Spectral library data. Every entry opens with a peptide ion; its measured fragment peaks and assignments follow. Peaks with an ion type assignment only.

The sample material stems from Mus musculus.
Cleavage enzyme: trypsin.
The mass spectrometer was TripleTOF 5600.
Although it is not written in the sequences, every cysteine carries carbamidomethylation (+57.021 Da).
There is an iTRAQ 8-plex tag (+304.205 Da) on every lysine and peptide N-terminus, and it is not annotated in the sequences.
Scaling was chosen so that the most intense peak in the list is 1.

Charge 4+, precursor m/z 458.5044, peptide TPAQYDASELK
• 451.315 1.00 <y1>
• 406.256 0.74 <b1>
• 136.075 0.56 <Imm-Y>
• 564.399 0.30 <y2>
• 702.406 0.28 <b4>
• 297.155 0.25 <int. PAQ>
• 574.345 0.24 <b3>
• 305.209 0.20 <cleaved tag>
• 102.054 0.11 <Imm-E>
Posterior probability: 0.99

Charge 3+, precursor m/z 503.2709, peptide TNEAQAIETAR
• 649.344 1.00 <b3>
• 660.370 0.99 <y6>
• 476.248 0.82 <y4>
• 589.328 0.49 <y5>
• 175.120 0.43 <y1>
• 347.205 0.37 <y3>
• 788.429 0.35 <y7>
• 621.346 0.26 <a3>
• 406.258 0.21 <b1>
• 200.102 0.20 <int. AQ>
• 458.241 0.19 <y4-18>
• 158.092 0.18 <y1-17>
• 859.468 0.18 <y8>
• 305.211 0.15 <cleaved tag>
• 229.132 0.14 <y2-17>
• 102.055 0.14 <Imm-E>
• 770.422 0.13 <y7-18>
Posterior probability: 0.99

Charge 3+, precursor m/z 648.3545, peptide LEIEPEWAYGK
• 159.091 1.00 <Imm-W>
• 547.333 0.59 <b2>
• 789.479 0.52 <b4>
• 418.291 0.40 <b1>
• 136.075 0.38 <Imm-Y>
• 508.344 0.37 <y2>
• 1015.562 0.37 <b6>
• 671.396 0.34 <y3>
• 451.322 0.33 <y1>
• 227.102 0.28 <int. EP>
• 305.214 0.26 <cleaved tag>
• 660.436 0.16 <b3>
Posterior probability: 0.99

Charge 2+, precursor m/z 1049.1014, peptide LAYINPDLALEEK
• 418.293 1.00 <b1>
• 489.327 0.70 <b2>
• 879.515 0.65 <b5>
• 451.315 0.61 <y1>
• 765.485 0.56 <b4>
• 652.406 0.53 <b3>
• 1218.683 0.42 <y8>
• 1091.609 0.35 <b7>
• 1204.692 0.29 <b8>
• 1006.610 0.26 <y6>
• 1332.737 0.24 <y9>
• 624.403 0.20 <a3>
• 709.416 0.19 <y3>
• 1275.727 0.18 <b9>
Posterior probability: 0.99